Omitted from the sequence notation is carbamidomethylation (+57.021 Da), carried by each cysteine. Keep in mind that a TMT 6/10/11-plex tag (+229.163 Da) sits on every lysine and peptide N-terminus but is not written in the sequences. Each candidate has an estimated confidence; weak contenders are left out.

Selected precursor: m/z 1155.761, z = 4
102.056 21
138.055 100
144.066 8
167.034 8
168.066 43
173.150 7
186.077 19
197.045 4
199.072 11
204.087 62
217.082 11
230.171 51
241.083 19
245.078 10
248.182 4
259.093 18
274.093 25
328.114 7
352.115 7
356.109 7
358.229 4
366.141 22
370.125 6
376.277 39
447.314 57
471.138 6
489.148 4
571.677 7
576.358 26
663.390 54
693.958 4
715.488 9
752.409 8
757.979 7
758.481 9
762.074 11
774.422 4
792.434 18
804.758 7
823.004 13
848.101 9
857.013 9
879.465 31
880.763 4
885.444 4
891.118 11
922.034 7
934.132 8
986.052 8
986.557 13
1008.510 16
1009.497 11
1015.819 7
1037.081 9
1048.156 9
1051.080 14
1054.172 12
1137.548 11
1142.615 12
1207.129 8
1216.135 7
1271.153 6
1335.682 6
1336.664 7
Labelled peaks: 376.28 is y1; 447.31 is y2; 576.36 is y3; 663.39 is y4; 792.43 is y5; 879.47 is y6; 1008.51 is y7; 1137.55 is y8; 358.23 is b1; 715.49 is b2; 757.98 is b7++; 774.42 is y5-H2O; 857.01 is b9-H3PO4++; 986.05 is b11-H3PO4++; 489.15 is int EEDD; 102.06 is imm E; 230.17 is intact tag; 758.48 is b7++ M+1; 986.56 is b11-H3PO4++ M+1
Assignment: QKIAKEEES[Phospho]EEES[Phospho]NEEEEEDDEEESESEAK
Estimated confidence: 0.90
PTMs: phosphorylation on S9 and phosphorylation on S13; Calculated mass: 4619.0031 Da; Precursor neutral mass: 4619.015 Da; Stretches of unproven order: I3-E7, E8-E22

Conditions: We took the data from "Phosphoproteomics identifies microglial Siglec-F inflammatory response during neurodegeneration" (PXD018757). The origin of the sample is Mus musculus. Sample details: method: TMT labelled, phosphopeptide enrichment, LC-MS/MS. Protein digestion was performed with trypsin. Method used for fragmentation: HCD.